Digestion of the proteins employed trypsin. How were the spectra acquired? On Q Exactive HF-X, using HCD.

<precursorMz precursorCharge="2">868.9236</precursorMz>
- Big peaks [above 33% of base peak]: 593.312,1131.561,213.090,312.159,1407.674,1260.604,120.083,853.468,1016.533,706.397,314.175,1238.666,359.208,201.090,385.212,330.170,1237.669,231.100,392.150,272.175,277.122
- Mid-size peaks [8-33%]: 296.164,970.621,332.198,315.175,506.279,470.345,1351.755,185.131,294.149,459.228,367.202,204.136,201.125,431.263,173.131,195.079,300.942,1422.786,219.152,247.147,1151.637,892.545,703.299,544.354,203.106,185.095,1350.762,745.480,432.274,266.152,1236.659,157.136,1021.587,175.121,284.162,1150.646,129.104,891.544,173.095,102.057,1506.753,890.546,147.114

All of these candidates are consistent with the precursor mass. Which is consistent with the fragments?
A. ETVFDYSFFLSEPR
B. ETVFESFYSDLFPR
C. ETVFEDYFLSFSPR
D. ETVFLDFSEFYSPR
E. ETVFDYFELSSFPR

It's C: ETVFEDYFLSFSPR. Per candidate, the matched b and y ions number 7 for A, 8 for B, 14 for C, 8 for D and 10 for E.

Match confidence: 0.99
Fragment ions:
593.312,y5
1131.561,y9
213.090,b2-H2O
312.159,b3-H2O
1407.674,y11
1260.604,y10
120.083,imm(F)
853.468,y7
1016.533,y8
706.397,y6
359.208,y3
330.170,b3
231.100,b2
392.150,int(FED)
272.175,y2
277.122,int(FE)
506.279,y4
459.228,b4-H2O
201.125,int(TV)
173.131,int(TV-CO)
219.152,int(VF-CO)
247.147,int(VF)
703.299,b6-H2O
203.106,a2
185.095,int(SP)
175.121,y1
102.057,a1
1506.753,y12
Further peaks fit a co-eluting peptide: EALALSEEFSLLVQGK, charge 2, m/z 867.48; its peaks: y1 147.114, b2 201.090, y2 204.136, b3 314.175, y3 332.198, b4 385.212, y5 544.354, y8 891.544, y11 1236.659